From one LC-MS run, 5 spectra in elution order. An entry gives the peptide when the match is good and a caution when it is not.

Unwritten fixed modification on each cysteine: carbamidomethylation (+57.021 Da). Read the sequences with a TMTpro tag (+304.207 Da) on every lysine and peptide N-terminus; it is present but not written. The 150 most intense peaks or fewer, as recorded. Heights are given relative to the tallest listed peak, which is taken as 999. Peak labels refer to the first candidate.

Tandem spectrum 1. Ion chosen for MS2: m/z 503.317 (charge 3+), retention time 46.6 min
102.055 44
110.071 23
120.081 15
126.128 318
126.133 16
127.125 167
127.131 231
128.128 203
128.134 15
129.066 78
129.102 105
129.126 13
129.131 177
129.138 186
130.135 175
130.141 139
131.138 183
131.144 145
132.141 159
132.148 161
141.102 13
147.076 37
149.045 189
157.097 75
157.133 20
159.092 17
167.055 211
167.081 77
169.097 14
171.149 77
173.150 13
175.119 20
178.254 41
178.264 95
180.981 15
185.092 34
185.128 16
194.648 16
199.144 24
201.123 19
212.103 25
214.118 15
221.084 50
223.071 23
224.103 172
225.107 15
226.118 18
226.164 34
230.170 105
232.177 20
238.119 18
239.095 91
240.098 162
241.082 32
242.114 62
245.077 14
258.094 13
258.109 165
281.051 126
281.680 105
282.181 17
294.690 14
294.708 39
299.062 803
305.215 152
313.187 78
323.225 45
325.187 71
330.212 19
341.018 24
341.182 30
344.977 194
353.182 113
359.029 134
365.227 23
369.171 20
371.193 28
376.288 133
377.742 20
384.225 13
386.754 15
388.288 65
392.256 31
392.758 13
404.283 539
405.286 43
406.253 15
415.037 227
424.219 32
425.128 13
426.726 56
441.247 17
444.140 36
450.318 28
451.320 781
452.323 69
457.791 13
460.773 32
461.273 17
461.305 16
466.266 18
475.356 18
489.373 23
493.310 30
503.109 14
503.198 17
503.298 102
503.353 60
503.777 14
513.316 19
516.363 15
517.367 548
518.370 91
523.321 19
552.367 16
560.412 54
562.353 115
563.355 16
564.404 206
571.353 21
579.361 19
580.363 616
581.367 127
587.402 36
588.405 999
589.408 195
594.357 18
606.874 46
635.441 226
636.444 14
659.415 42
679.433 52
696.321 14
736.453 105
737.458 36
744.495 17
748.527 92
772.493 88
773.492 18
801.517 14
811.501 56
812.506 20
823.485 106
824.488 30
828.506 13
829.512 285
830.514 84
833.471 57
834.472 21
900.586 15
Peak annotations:
ion	m/z
y1	451.320
y1^2+	226.164
y2	580.363
y3	679.433
y4	736.453
y5	823.485
y6^2+	460.773
b1	404.283
b2	517.367
b3	588.405
b5	772.493
b6	829.512
y2-18	562.353
y2-18^2+	281.680
b6-18	811.501
a1	376.288
a2	489.373
a3	560.412
a5	744.495
a6	801.517
internal-GV-28	129.102
internal-AP-28	141.102
internal-GV	157.097
internal-IA-28	157.133
internal-PS-18	167.081
internal-AP	169.097
internal-PS	185.092
internal-IA	185.128
internal-PSG-18	224.103
internal-PSG	242.114
internal-IAP	282.181
internal-PSGV	341.182
E immonium	102.055
cleaved tag	305.215
reporter	126.128
reporter	126.133
reporter	127.125
reporter	127.131
reporter	128.128
reporter	128.134
reporter	129.126
reporter	129.131
reporter	129.138
reporter	130.135
reporter	130.141
reporter	131.138
reporter	131.144
reporter	132.141
reporter	132.148
internal-PSG-18 iso1	225.107
b1 iso1	405.286
y1 iso1	452.323
y6^2+ iso1	461.273
b2 iso1	518.370
y2-18 iso1	563.355
y2 iso1	581.367
b3 iso1	589.408
y4 iso1	737.458
b5 iso1	773.492
b6-18 iso1	812.506
y5 iso1	824.488
b6 iso1	830.514
Peptide matches:
* VIAPSGVEK [99%]
Theoretical neutral mass: 1506.9267 Da
Intensity explained: 62%
Bond coverage: 8 of 8
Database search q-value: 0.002
Order not fixed by the main ion series: none

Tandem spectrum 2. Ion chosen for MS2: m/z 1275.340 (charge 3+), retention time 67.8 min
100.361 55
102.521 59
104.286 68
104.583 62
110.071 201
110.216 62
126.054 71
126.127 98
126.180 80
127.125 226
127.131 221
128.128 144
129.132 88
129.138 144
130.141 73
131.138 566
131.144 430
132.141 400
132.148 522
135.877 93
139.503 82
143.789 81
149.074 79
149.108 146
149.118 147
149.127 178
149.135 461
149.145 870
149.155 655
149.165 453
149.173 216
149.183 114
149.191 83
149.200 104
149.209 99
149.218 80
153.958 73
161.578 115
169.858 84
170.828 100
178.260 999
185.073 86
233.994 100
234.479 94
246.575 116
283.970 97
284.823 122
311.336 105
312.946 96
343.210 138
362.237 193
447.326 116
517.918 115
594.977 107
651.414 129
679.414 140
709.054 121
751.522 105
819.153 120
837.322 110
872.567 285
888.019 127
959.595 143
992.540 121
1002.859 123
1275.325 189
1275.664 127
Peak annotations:
ion	m/z
y3	343.210
y5	872.567
y6	959.595
b1	362.237
b4	679.414
b8	992.540
a2	447.326
a4	651.414
H immonium	110.071
reporter	126.127
reporter	127.125
reporter	127.131
reporter	128.128
reporter	129.132
reporter	129.138
reporter	130.141
reporter	131.138
reporter	131.144
reporter	132.141
reporter	132.148
Peptide matches:
* GIGFGQGAGCLSTDTGEHLGLQFQQSPKPAR with an M+1 precursor [55%]
* none of these [45%]

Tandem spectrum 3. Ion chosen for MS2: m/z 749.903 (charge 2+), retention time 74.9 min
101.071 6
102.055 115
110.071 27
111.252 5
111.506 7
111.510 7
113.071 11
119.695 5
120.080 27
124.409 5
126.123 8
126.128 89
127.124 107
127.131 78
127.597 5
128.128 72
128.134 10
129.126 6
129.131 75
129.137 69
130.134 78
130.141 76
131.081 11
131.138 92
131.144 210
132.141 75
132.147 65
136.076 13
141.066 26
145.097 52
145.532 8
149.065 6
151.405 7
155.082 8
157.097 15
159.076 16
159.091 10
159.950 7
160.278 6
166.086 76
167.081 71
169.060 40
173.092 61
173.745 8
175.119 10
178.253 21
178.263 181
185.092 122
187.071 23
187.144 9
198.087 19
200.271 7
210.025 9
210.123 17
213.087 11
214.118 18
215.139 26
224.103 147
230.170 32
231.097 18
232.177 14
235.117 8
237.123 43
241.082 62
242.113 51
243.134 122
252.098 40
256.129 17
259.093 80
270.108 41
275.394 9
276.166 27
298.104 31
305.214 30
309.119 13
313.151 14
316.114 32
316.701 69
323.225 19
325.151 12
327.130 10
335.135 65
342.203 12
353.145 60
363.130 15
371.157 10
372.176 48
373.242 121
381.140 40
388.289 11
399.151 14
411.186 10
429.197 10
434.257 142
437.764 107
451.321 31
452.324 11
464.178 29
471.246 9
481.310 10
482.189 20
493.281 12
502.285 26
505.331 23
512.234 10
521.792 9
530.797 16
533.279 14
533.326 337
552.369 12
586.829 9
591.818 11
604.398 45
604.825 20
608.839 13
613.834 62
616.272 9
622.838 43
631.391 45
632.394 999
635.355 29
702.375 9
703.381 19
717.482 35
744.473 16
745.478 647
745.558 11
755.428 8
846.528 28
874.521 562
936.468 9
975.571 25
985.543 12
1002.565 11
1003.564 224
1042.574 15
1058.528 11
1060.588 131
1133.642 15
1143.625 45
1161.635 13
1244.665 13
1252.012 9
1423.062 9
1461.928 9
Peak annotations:
ion	m/z
y1	166.086
y2	237.123
b1	434.257
b2	533.326
b3	632.394
b4	745.478
b5	874.521
b6	1003.564
b7	1060.588
b8	1161.635
b7-18	1042.574
b8-18	1143.625
b9-18	1244.665
a2	505.331
a3	604.398
a4	717.482
a5	846.528
a6	975.571
a8	1133.642
internal-GT-28	131.081
internal-GT-18	141.066
internal-TA-28	145.097
internal-TA-18	155.082
internal-GT	159.076
internal-EG-18	169.060
internal-TA	173.092
internal-EG	187.071
internal-LE-28	215.139
internal-EE-28	231.097
internal-EE-18	241.082
internal-LE	243.134
internal-EE	259.093
internal-EEG-18	298.104
internal-EEG	316.114
internal-VLE	342.203
internal-LEE	372.176
internal-LEEG	429.197
internal-VLEE	471.246
E immonium	102.055
F immonium	120.080
cleaved tag	305.214
reporter	126.123
reporter	126.128
reporter	127.124
reporter	127.131
reporter	128.128
reporter	128.134
reporter	129.126
reporter	129.131
reporter	129.137
reporter	130.134
reporter	130.141
reporter	131.138
reporter	131.144
reporter	132.141
reporter	132.147
Peptide matches:
* EVVLEEGTTAF [99%]
Theoretical neutral mass: 1497.7887 Da
Intensity explained: 71%
Bond coverage: 10 of 10
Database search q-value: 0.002
Order not fixed by the main ion series: none

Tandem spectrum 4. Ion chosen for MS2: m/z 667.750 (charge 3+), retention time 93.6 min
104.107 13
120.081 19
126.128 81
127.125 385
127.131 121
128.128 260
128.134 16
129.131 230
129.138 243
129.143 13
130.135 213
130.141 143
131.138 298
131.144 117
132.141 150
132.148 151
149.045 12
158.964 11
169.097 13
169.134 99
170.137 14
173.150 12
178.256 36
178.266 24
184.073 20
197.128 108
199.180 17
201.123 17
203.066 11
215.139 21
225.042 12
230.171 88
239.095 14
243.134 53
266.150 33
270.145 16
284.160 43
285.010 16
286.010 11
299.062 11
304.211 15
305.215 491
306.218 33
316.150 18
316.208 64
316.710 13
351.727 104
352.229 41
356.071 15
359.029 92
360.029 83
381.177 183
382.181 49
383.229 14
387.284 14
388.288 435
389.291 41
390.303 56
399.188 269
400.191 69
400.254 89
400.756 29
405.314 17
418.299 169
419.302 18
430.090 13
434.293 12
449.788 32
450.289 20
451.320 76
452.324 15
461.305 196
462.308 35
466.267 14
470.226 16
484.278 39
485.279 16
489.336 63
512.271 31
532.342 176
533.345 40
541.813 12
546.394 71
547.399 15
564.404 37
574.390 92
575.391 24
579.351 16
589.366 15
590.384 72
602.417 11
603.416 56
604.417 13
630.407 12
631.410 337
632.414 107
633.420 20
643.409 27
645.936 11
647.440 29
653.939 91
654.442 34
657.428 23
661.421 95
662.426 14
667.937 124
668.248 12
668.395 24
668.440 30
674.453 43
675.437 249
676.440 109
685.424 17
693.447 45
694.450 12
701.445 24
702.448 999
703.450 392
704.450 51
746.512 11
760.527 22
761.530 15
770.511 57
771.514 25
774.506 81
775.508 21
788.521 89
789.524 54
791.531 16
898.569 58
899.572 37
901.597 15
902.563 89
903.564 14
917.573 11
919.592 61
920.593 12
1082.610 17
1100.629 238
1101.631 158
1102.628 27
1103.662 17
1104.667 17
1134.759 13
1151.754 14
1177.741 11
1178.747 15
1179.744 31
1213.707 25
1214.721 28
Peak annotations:
ion	m/z
y1	451.320
y2	564.404
y3	675.437
y4	788.521
y5	901.597
y7	1103.662
b1	418.299
b2	532.342
b3	631.410
b4	702.448
b6	898.569
b8	1100.629
b9	1213.707
y1-17	434.293
y2-18	546.394
y3-18	657.428
y4-18	770.511
b4-17	685.424
b8-18	1082.610
a1	390.303
a3	603.416
a4	674.453
internal-AP	169.097
internal-PV-28	169.134
internal-PV	197.128
internal-SD	203.066
internal-PVS-18	266.150
internal-PVS	284.160
internal-SDI	316.150
internal-PVSD	399.188
internal-PVSDI	512.271
cleaved tag	305.215
reporter	126.128
reporter	127.125
reporter	127.131
reporter	128.128
reporter	128.134
reporter	129.131
reporter	129.138
reporter	129.143
reporter	130.135
reporter	130.141
reporter	131.138
reporter	131.144
reporter	132.141
reporter	132.148
internal-PV-28 iso1	170.137
cleaved tag iso1	306.218
internal-PVSD iso1	400.191
b1 iso1	419.302
y1 iso1	452.324
b2 iso1	533.345
y2-18 iso1	547.399
a3 iso1	604.417
b3 iso1	632.414
b3 iso2	633.420
y3 iso1	676.440
b4 iso1	703.450
b4 iso2	704.450
y4-18 iso1	771.514
y4 iso1	789.524
b6 iso1	899.572
b8 iso1	1101.631
b8 iso2	1102.628
y7 iso1	1104.667
b9 iso1	1214.721
Peptide matches:
* LNVAPVSDIIE(-18.01)IK [85%]
* none of these [15%]
Theoretical neutral mass: 2000.2167 Da
Intensity explained: 69%
Bond coverage: 10 of 12
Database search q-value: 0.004
Order not fixed by the main ion series: P5-V6, S7-D8

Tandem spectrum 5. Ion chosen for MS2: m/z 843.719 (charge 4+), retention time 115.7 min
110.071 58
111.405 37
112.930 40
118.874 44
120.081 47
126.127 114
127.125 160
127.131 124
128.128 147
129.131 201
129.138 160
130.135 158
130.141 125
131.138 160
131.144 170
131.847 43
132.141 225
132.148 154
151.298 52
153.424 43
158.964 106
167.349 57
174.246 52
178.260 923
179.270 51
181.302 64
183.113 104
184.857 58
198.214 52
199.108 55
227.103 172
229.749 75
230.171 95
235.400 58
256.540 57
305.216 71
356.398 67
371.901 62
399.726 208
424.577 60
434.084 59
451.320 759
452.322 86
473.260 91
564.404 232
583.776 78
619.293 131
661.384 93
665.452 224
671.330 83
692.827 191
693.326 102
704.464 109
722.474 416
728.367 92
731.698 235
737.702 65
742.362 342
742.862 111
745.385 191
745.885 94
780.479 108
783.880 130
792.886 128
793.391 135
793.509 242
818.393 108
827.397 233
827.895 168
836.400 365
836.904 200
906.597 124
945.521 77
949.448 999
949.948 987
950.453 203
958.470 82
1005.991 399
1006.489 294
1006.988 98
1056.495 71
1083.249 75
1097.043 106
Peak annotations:
ion	m/z
y1	451.320
y2	564.404
y3	665.452
y4	722.474
y5	793.509
y6	906.597
b8^2+	583.776
b9^2+	619.293
b10^2+	692.827
b11^2+	742.362
b12^2+	792.886
b13^2+	836.400
b15^2+	949.448
b16^2+	1005.991
y4-18	704.464
b12-18^2+	783.880
b13-18^2+	827.397
b18-18^2+	1097.043
internal-PE-28	199.108
internal-PE	227.103
H immonium	110.071
F immonium	120.081
cleaved tag	305.216
reporter	126.127
reporter	127.125
reporter	127.131
reporter	128.128
reporter	129.131
reporter	129.138
reporter	130.135
reporter	130.141
reporter	131.138
reporter	131.144
reporter	132.141
reporter	132.148
y1 iso1	452.322
b10^2+ iso1	693.326
b11^2+ iso1	742.862
b12^2+ iso1	793.391
b13-18^2+ iso1	827.895
b13^2+ iso1	836.904
b15^2+ iso1	949.948
b15^2+ iso2	950.453
b16^2+ iso1	1006.489
b16^2+ iso2	1006.988
Peptide matches:
* NDAN(-17.03)PETHAFVTSPEIVTALAIAGTLK [40%]
* N(-17.03)DANPETHAFVTSPEIVTALAIAGTLK [30%]
* none of these [30%]

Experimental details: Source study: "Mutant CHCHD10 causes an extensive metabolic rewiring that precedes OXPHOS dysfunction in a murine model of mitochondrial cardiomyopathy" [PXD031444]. The sample analysed here came from Mus musculus. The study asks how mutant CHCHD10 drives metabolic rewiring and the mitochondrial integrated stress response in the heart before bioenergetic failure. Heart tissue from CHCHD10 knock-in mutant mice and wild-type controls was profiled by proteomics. Experimental condition: material: heart. Protease: trypsin. Measured on Orbitrap Fusion Lumos (HCD).